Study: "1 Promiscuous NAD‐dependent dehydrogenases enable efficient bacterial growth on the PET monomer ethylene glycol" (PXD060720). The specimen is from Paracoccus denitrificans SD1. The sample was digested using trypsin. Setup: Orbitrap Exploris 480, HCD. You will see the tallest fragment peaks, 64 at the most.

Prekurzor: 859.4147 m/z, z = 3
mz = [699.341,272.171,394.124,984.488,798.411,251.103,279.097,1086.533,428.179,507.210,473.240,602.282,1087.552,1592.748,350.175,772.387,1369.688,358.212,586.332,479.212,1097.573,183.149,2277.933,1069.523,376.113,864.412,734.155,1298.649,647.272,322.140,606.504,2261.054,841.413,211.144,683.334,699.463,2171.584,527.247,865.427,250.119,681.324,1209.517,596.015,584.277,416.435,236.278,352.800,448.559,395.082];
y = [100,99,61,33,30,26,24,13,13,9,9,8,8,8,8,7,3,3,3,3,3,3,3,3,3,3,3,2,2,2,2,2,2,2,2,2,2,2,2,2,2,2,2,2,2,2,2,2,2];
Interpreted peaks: 272.171: y2 +PR, 699.341: y6, 350.175: y6++, 798.411: y7 +V, 984.488: y8 +W, 1097.573: y9 +L, 1298.649: y11 +SN, 1369.688: y12 +A, 279.097: b2 +DY, 394.124: b3 +D, 507.210: b4 +L, 864.412: b7 +PLF, 1592.748: b14, 584.277: y5-H2O, 681.324: y6-H2O, 376.113: b3-H2O, 251.103: a2, 479.212: a4, 183.149: internal LP-CO, 211.144: internal LP, 358.212: internal PLF, 428.179: internal PSQD, 473.240: internal PLFD, 602.282: internal PLFDE
Candidate sequences:
1. DYDLPLFDEVASNLWVPSQDPR	confident, 99%
Modifications: none; Formula: C117H170N28O38; Calculated mass: 2575.2231 Da; Share of listed intensity explained: 86%; Cleavages seen: 11 of 21; Source protein: NADPH-dependent FMN reductase (Pden_0330, A1AYV0); Observed mass: 2575.222 Da